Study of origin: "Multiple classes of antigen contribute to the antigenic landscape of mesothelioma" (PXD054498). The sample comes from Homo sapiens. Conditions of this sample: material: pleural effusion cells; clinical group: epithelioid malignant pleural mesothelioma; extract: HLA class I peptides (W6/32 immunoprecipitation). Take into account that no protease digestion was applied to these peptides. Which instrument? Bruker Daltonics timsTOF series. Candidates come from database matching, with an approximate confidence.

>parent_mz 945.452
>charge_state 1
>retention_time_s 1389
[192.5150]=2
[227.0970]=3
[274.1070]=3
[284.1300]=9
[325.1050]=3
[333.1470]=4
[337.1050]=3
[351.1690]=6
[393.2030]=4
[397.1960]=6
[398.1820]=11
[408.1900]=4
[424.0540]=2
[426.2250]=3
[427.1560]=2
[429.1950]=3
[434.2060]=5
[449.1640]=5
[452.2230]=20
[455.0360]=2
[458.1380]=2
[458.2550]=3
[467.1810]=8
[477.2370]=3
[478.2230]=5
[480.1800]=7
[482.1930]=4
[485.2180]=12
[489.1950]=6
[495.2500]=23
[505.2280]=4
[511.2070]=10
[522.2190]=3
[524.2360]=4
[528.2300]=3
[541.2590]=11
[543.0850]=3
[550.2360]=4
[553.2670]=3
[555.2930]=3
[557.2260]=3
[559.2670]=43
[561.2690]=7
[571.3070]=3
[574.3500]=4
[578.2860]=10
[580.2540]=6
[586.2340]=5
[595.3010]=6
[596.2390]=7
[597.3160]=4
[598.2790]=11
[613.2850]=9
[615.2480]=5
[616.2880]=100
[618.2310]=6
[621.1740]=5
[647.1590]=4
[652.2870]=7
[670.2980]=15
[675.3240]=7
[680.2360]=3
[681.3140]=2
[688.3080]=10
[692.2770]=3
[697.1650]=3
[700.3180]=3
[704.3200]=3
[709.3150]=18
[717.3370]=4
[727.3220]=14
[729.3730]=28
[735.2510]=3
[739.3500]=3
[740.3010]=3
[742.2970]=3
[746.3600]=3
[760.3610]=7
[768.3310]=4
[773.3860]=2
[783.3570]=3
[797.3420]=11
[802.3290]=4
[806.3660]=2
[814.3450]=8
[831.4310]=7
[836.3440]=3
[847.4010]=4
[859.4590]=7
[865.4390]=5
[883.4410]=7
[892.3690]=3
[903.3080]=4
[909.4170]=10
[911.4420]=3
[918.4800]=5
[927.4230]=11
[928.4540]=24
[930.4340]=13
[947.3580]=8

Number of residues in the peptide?
A total of 10 residues.

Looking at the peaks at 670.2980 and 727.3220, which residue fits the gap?
The spacing comes out at 57.0240. That corresponds to glycine (G), residue mass 57.0215.

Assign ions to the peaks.
559.2670 y6
616.2880 y7
729.3730 y8
613.2850 b6
670.2980 b7
727.3220 b8
814.3450 b9
541.2590 y6-H2O
598.2790 y7-H2O
652.2870 b7-H2O
709.3150 b8-H2O
927.4230 precursor-H2O

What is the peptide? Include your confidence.
DTIGPEGGSL [99%]

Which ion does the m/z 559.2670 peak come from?
m/z 559.2670 is identified as y6, representing the last 6 residues (PEGGSL), charge 1+.